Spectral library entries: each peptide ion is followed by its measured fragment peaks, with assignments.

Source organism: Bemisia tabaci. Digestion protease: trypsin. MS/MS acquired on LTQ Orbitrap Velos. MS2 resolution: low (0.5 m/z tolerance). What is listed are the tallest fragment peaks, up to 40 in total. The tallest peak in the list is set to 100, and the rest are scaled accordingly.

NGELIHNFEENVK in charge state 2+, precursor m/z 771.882
301.30 8 b3
397.36 8 b4-NH3
414.42 13 b4
489.28 7 y4
508.95 14 y8²⁺
527.22 10 b5
618.40 9 y5
621.68 9 y10²⁺
649.24 7 b11²⁺
664.29 19 b6
670.49 6
671.39 6
677.63 7
686.54 7 y11²⁺
699.19 7
706.34 7
727.09 7
740.51 8
749.07 15
749.89 16
753.38 8
754.52 34
755.49 12
759.82 12
761.15 7 b7-NH3
762.67 15 p-H2O²⁺
763.53 100
795.01 11
879.37 30 y7
880.42 17 y7 iso1
890.97 12
926.37 8
1016.32 74 y8
1017.31 33 y8 iso1
1054.39 10 b9
1129.38 33 y9
1130.56 8 y9 iso1
1183.37 10 b10
1242.60 6 y10
1396.45 7 b12
Match confidence: 99%

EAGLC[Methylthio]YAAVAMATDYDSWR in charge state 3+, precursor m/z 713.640
448.35 11 y3
502.21 17 b5-H2O
563.40 21 y4
564.30 10 y4 iso1
590.40 10
599.42 23 b12²⁺ or y10-H2O²⁺
643.33 10
649.99 19 b13²⁺
654.54 21
684.40 14
686.32 13
695.51 13
696.34 13
697.26 11
698.19 13
702.01 100
705.00 13
719.98 11
726.42 16 y5
727.34 9 y5 iso1
801.48 33 y14-H2O²⁺
810.56 24 y14²⁺
841.31 22 y6
852.34 10
875.99 64 y15-H2O²⁺
876.98 13
885.12 33 y15²⁺
889.70 18
890.55 13
907.59 9
915.84 10
924.62 43 b9
925.39 11
942.26 28 y7
943.33 17 y7 iso1
970.57 12
983.05 14 b18²⁺
995.28 20
996.37 13
1013.27 9 y8
Match confidence: 99%

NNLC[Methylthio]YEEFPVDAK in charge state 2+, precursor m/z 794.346
325.50 6
333.40 8 y3
342.48 32 b3
491.22 12 b4
529.28 85 y5
530.31 8 y5 iso1
637.26 9 b5-NH3
654.27 12 b5
676.38 52 y6
677.43 8 y6 iso1
680.08 8
749.28 9
766.25 10 b6-NH3
768.38 7
776.57 15
777.47 12
783.32 14 b6
784.51 7 b6 iso1
785.52 18 p-H2O²⁺
805.40 26 y7
878.27 7
895.23 16 b7-NH3
912.29 19 b7
934.37 56 y8
935.38 10 y8 iso1
1025.19 10
1042.14 37
1043.23 10
1059.23 30 b8
1060.24 12 b8 iso1
1097.38 74 y9
1098.33 18 y9 iso1
1153.75 7
1246.37 100 y10
1247.35 37 y10 iso1
1255.33 8 b10
1359.41 23 y11
1360.36 11 y11 iso1
1370.33 10 b11
1371.37 6 b11 iso1
Match confidence: 99%

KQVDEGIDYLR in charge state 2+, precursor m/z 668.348
240.24 8 b2-NH3
451.38 61 y3
452.38 12 y3 iso1
454.39 9 b4-NH3
471.27 28 b4
472.28 7 b4 iso1
537.25 27
561.57 16
566.30 27 y4
567.27 7 y4 iso1
595.39 65
596.38 7
600.41 11 b5
601.52 8
604.26 14 y10²⁺
610.51 13
650.63 30
651.37 38
656.69 7
659.62 100 p-H2O²⁺
660.26 33 p-NH3²⁺
679.41 8 y5
736.33 48 y6
737.29 20 y6 iso1
841.98 36
847.45 9 y7-H2O
865.34 70 y7
866.37 23 y7 iso1
885.37 45 b8
886.42 11 b8 iso1
887.93 7
947.26 11
980.34 52 y8
981.31 27 y8 iso1
1079.35 88 y9
1080.38 36 y9 iso1
1190.50 14 y10-NH3
1191.53 9 y10-NH3 iso1
1207.36 46 y10
1208.40 32 y10 iso1
Match confidence: 99%